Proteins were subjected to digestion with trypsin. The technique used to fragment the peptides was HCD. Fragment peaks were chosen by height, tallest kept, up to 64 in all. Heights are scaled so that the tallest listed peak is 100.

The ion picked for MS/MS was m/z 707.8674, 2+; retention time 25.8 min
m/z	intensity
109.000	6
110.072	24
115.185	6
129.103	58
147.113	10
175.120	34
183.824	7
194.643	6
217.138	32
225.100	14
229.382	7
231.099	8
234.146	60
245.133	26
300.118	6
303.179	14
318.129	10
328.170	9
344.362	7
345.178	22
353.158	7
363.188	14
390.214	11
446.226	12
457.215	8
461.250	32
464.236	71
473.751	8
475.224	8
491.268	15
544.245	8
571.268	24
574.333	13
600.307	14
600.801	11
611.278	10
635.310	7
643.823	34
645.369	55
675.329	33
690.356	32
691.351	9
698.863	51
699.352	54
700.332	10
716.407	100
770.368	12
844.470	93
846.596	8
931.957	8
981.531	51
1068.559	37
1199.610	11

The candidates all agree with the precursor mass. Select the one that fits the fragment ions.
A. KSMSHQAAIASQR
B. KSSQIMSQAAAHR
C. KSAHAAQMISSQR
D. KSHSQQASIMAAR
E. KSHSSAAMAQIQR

KSMSHQAAIASQR, labeled A.

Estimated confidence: 99%
Assignments: 110.072 imm. H, 175.120 y1, 225.100 int(SH), 303.179 y2, 353.158 int(SHQ), 390.214 y3, 461.250 y4, 491.268 y9++, 571.268 b5, 574.333 y5, 600.307 y11++, 635.310 y12-NH3++, 643.823 y12++, 645.369 y6, 698.863 p-H2O++, 699.352 p-NH3++, 716.407 y7, 770.368 b7, 844.470 y8, 981.531 y9, 1068.559 y10, 1199.610 y11